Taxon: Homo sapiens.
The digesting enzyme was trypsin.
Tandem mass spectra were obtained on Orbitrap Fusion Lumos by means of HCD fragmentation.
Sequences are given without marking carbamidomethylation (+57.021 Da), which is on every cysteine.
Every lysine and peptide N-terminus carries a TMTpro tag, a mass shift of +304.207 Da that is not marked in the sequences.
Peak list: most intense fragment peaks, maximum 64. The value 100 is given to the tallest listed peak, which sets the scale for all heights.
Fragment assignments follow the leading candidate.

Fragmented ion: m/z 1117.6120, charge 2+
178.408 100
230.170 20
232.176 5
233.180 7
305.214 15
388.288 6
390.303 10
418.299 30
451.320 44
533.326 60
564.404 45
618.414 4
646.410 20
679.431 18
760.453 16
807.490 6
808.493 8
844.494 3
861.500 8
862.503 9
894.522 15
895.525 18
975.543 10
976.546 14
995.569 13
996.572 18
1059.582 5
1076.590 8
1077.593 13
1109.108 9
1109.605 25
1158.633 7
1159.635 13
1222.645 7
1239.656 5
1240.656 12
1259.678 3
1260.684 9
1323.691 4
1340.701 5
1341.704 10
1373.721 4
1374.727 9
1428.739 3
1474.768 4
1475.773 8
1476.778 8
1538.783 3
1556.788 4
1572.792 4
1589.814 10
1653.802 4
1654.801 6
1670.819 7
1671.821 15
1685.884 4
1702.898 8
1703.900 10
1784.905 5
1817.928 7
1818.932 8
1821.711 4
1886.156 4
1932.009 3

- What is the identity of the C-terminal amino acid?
  Lysine (K)

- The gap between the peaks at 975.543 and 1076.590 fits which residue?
  The difference is 101.047, which corresponds to threonine (T), residue mass 101.048.

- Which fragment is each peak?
  y1+ 451.32; y2+ 564.40; y3+ 679.43; y4+ 807.49; y5+ 894.52; y6+ 995.57; y7+ 1158.63; y8+ 1259.68; y9+ 1373.72; y10+ 1474.77; b1+ 418.30; b2+ 533.33; b3+ 646.41; b4+ 760.45; b5+ 861.50; b6+ 975.54; b7+ 1076.59; b8+ 1239.66; b9+ 1340.70; b12+ 1670.82; b12-NH3+ 1653.80; a1+ 390.30; a3+ 618.41; prec-NH3++ 1109.11; whole tag 305.21; b12-NH3+ M+1 1654.80

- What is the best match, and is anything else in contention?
  #1 LDINTNTYTSQDLK	very high

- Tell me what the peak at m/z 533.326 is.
  The m/z 533.326 peak is b2+, meaning the first 2 residues (LD), charge 1+.